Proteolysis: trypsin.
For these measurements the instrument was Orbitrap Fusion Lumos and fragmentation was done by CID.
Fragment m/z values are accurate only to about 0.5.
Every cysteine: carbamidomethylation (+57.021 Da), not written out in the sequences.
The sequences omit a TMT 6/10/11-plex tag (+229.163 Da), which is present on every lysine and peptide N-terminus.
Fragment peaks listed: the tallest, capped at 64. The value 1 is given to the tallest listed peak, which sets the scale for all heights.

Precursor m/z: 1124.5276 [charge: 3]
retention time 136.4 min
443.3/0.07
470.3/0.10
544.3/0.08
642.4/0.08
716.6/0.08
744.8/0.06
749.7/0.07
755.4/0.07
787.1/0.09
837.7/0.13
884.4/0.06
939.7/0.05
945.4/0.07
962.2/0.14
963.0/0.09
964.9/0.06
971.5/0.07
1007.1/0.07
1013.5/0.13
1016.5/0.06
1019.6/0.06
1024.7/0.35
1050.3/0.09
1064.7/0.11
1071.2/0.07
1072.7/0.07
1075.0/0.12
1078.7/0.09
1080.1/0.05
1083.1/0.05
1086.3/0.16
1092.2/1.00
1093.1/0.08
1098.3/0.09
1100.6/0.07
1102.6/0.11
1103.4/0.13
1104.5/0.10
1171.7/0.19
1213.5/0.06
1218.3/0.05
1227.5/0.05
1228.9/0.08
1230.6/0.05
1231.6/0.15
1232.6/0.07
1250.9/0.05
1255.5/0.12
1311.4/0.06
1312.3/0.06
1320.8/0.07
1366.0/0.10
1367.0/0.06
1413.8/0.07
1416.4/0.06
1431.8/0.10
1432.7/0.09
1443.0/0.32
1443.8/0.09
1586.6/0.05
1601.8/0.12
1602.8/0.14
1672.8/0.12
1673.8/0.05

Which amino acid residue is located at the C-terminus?
Arginine (R).

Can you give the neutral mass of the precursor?
Multiplying (m/z − 1.00728) by 3 gives a neutral mass of 3370.561 Da.

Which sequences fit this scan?
1) AIPELDAYEAEGLALDDEDVEELTAS[Phospho]QR [85%]
2) AIPELDAYEAEGLALDDEDVEELT[Phospho]ASQR [10%]
The doubt is over which residue is modified.

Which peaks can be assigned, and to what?
p-H3PO4^3 1092.2, b25-H2O^2 1443.0, b9 1231.6, b13 isotope 1602.8, y8 1013.5, b13 1601.8, b14 or y15-H3PO4 1672.8, b8 1102.6, y3 or b7^2 470.3, b23^2 1366.0, b11 1431.8, b11 isotope 1432.7, y5-H3PO4 544.3, y5 642.4, y19^2 1071.2, b11-H2O 1413.8, y6 755.4, y4-H3PO4 443.3, b9 isotope 1232.6, b9-H2O 1213.5, b24^2 1416.4, y7 884.4, b7 939.7, y13 1586.6, y10 1227.5

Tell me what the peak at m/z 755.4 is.
Peak m/z 755.4 -> y6: the last 6 residues (LTASQR), charge 1+.